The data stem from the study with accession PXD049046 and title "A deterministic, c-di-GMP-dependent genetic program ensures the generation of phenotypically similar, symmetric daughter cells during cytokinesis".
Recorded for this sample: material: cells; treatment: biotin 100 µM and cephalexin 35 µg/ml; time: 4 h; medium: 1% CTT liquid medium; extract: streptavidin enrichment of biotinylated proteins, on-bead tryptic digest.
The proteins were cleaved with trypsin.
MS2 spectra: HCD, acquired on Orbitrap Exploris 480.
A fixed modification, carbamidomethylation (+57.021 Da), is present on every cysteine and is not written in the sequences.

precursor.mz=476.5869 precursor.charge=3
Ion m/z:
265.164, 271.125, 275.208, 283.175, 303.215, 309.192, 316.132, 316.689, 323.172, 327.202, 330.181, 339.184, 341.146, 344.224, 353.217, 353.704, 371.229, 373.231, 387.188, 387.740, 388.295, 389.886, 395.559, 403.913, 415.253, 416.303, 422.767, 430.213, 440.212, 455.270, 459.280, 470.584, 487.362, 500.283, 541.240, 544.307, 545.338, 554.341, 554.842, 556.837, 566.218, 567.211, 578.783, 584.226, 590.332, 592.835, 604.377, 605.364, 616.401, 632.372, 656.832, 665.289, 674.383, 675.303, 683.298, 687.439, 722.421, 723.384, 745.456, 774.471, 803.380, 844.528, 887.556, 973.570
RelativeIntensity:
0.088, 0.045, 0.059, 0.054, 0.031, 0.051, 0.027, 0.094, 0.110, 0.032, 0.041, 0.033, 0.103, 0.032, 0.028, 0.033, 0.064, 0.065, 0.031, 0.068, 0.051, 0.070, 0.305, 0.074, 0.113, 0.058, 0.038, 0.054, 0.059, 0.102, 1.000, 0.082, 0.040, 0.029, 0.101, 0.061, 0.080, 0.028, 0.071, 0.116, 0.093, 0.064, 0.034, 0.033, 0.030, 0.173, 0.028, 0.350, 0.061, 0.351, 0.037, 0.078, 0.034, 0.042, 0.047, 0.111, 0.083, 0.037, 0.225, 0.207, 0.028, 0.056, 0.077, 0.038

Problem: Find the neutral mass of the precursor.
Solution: It is 1426.739 Da, since (m/z − 1.00728) × 3 gives that value.

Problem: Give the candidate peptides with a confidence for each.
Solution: QDPNEVISEIKR
Confidence: high, 99%
Next best: none

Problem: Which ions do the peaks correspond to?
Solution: y5 at 632.37, y10^3 at 395.56, y6 at 745.46, y10^2 at 592.84, b3 at 341.15, y5^2 at 316.69, b5-18 at 566.22, precursor-18^3 at 470.58, y4 at 545.34, b6-18 at 665.29, y6^2 at 373.23, b5-17 at 567.21, internal EIK at 371.23, y9^2 at 544.31, internal PNEV at 440.21, y3 at 416.30, y7 at 844.53, b6 at 683.30, y7^2 at 422.77, y8 at 973.57, b5 at 584.23, y2 at 303.22, internal EIK-18 at 353.22
Probable co-eluting peptide: M[+15.9949]APPQISAEVLKK/3 at m/z 476.60, with y2 at 275.21, b3 at 316.13, y4 at 487.36, b5 at 541.24, y5 at 616.40, y6 at 687.44, y7 at 774.47, y8 at 887.56